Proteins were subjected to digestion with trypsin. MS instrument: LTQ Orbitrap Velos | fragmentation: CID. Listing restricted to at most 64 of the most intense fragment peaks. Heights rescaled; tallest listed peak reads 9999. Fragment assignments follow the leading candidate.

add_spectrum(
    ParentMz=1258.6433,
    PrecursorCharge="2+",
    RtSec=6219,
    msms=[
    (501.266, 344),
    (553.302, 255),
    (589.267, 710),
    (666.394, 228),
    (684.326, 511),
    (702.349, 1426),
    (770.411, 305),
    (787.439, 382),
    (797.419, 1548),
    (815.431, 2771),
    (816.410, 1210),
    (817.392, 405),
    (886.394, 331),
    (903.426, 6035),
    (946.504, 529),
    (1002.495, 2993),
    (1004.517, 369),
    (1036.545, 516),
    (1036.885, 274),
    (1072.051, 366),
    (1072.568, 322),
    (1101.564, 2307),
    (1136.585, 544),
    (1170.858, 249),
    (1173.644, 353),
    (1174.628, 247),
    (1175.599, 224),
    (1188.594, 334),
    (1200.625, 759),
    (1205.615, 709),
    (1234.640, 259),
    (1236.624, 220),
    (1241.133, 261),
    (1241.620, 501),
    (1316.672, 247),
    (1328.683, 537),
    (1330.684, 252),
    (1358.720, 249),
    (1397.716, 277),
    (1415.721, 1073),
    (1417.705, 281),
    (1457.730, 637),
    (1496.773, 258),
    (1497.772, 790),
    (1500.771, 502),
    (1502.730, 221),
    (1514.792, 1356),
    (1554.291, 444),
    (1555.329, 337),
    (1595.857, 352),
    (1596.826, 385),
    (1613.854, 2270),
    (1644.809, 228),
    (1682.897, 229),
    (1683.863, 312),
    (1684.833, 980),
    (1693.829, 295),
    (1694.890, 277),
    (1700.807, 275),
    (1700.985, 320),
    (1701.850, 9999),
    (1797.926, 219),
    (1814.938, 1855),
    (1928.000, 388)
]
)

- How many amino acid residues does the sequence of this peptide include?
  The peptide has 23 residues.

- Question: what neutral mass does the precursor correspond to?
  In daltons, 2515.272, from (m/z − 1.00728) × 2.

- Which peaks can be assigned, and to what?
  589.267 = b6 | 684.326 = b7-H2O | 702.349 = b7 | 787.439 = a8 | 797.419 = b8-H2O | 815.431 = b8 | 886.394 = y8-NH3 | 903.426 = y8 | 1002.495 = y9 | 1036.545 = y19++ | 1072.051 = y20++ | 1101.564 = y10 | 1136.585 = y21++ | 1188.594 = b11 | 1200.625 = y11 | 1316.672 = b12 | 1328.683 = y12 | 1397.716 = b13-H2O | 1415.721 = b13 | 1457.730 = y13 | 1496.773 = b14-H2O | 1497.772 = b14-NH3 | 1514.792 = b14 | 1595.857 = b15-H2O | 1596.826 = b15-NH3 | 1613.854 = b15 | 1682.897 = b16-H2O | 1683.863 = b16-NH3 | 1684.833 = y15-NH3 | 1701.850 = y15 | 1797.926 = b17-NH3 | 1814.938 = b17 | 1928.000 = b18

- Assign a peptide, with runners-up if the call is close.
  {"LMEASGLLPFEQVVVSNLNNGER": "very strong, 99%"}

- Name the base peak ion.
  Peak m/z 1701.850 -> y15: the last 15 residues (PFEQVVVSNLNNGER), charge 1+.

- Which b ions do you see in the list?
  b6, b7, b8, b11, b12, b13, b14, b15, b17 and b18.

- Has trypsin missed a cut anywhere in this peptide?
  Missed cleavages: none.